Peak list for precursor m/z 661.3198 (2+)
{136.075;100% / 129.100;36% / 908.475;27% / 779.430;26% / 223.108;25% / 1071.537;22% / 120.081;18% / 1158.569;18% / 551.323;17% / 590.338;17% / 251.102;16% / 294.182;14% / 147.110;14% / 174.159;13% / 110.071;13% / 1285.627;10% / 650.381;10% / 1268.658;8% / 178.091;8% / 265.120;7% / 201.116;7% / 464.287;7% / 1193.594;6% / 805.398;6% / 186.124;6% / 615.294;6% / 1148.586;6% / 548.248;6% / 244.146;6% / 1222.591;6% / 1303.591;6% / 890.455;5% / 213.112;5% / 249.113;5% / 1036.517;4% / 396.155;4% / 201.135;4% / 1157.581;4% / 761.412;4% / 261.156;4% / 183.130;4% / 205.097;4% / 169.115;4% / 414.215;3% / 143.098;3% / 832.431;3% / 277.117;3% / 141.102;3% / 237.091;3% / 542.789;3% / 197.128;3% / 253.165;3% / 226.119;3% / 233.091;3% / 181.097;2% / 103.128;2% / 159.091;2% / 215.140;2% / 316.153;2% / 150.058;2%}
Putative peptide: YSYEEVSGIFK (confidence 99%)
Modified residues: none; Monoisotopic mass: 1320.6238 Da; Error: +1.0 ppm; Cleavages seen: 7 of 10; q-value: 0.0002
What each peak is:
{136.075;100% Y immonium / 129.100;36% ? / 908.475;27% y8 / 779.430;26% y7 / 223.108;25% a2 / 1071.537;22% y9 / 120.081;18% F immonium / 1158.569;18% y10 / 551.323;17% y5 / 590.338;17% ? / 251.102;16% b2 / 294.182;14% y2 / 147.110;14% ? / 174.159;13% ? / 110.071;13% ? / 1285.627;10% ? / 650.381;10% ? / 1268.658;8% ? / 178.091;8% ? / 265.120;7% ? / 201.116;7% ? / 464.287;7% y4 / 1193.594;6% ? / 805.398;6% ? / 186.124;6% ? / 615.294;6% ? / 1148.586;6% ? / 548.248;6% ? / 244.146;6% ? / 1222.591;6% ? / 1303.591;6% ? / 890.455;5% y8-H2O / 213.112;5% ? / 249.113;5% ? / 1036.517;4% ? / 396.155;4% b3-H2O / 201.135;4% ? / 1157.581;4% ? / 761.412;4% ? / 261.156;4% ? / 183.130;4% ? / 205.097;4% ? / 169.115;4% ? / 414.215;3% ? / 143.098;3% ? / 832.431;3% ? / 277.117;3% ? / 141.102;3% ? / 237.091;3% ? / 542.789;3% ? / 197.128;3% ? / 253.165;3% ? / 226.119;3% ? / 233.091;3% b2-H2O / 181.097;2% ? / 103.128;2% ? / 159.091;2% ? / 215.140;2% ? / 316.153;2% int. EVS / 150.058;2% ?}

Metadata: Proteolytic enzyme: trypsin.